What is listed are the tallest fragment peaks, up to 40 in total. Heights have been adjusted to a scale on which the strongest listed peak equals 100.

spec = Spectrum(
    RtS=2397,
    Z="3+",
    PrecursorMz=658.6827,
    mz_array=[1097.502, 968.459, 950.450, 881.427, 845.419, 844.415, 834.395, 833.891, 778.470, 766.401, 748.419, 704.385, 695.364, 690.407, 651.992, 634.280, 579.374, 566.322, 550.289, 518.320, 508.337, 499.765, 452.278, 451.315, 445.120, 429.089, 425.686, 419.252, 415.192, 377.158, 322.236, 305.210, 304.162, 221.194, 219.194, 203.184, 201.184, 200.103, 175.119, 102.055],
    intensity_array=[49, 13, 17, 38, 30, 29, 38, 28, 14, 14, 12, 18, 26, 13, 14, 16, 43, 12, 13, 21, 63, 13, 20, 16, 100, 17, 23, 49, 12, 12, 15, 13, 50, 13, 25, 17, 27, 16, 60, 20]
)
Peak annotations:
451.315,y1
508.337,y2
579.374,y3
778.470,y5
452.278,b1
566.322,b2
695.364,b3
766.401,b4
881.427,b5
968.459,b6
1097.502,b7
690.407,y4-NH3
950.450,b6-H2O
102.055,imm. E
305.210,tag ion
Ranked matches:
- [iTRAQ8plex]-FNEADSEVAQAGK[iTRAQ8plex] [0.99]
Modified residues: an iTRAQ 8-plex tag on the N-terminus and an iTRAQ 8-plex tag on K13 | Calculated monoisotopic mass: 1973.0315 Da | Share of listed intensity explained: 36% | Backbone bonds with an ion: 11 of 12 | Source protein: E3 ubiquitin-protein ligase TRIM33 (Trim33, D3ZUM5) | Measured neutral mass: 1973.026 Da | Stretches of unproven order: A9-Q10

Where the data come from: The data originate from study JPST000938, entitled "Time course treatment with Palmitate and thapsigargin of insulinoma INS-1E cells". This one is from Rattus rattus. Digestion of the proteins employed trypsin. Precursors were fragmented using HCD; instrument: LTQ Orbitrap Velos.